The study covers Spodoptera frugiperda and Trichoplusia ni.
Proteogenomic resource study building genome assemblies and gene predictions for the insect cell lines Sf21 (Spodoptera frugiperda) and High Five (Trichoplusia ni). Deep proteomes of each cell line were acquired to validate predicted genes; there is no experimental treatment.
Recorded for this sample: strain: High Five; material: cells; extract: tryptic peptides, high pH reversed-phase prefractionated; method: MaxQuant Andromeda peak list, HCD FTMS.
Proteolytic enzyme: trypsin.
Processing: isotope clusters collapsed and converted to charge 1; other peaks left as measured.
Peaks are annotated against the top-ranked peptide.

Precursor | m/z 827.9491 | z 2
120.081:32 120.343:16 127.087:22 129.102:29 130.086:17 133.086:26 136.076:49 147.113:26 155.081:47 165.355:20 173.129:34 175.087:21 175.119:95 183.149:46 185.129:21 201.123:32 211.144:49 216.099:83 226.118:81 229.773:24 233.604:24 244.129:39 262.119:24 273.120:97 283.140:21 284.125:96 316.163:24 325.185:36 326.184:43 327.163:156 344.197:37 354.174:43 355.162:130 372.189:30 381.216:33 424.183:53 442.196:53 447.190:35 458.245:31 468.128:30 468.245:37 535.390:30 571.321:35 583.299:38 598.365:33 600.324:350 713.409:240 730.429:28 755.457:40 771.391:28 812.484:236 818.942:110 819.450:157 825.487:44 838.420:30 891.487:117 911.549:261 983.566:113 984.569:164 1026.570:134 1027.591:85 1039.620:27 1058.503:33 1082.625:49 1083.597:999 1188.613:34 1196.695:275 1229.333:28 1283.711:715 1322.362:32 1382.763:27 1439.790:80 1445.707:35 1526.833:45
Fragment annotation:
mz,ion
1083.60,y(10)+
1283.71,y(12)+
600.32,y(5)+
1196.70,y(11)+
911.55,y(8)+
713.41,y(6)+
812.48,y(7)+
819.45,precursor-NH3++
1026.57,y(9)+
355.16,b(4)-NH3+
818.94,precursor-H2O++
273.12,b(3)+
175.12,y(1)+
216.10,b(2)+
226.12,internal SGV-H2O
1439.79,y(14)+
442.20,b(5)-NH3+
211.14,internal LP
183.15,internal LP-CO
1526.83,y(15)+
354.17,b(4)-H2O+
244.13,internal SGV
583.30,y(5)-NH3+
173.13,internal SL-CO
201.12,internal SL
372.19,b(4)+
1382.76,y(13)+
Match: QSGVSLGDVVLPAWAR (high)
Chemical formula: C74H119N21O22; Precursor mass error: -0.1 ppm; Matched intensity: 69%; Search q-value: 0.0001; Protein match: WD repeat and FYVE domain-containing protein 3 isoform X1 (LOC113497332, A0A7E5VWC8); Species: Trichoplusia ni; Order taken from the database: P12-A15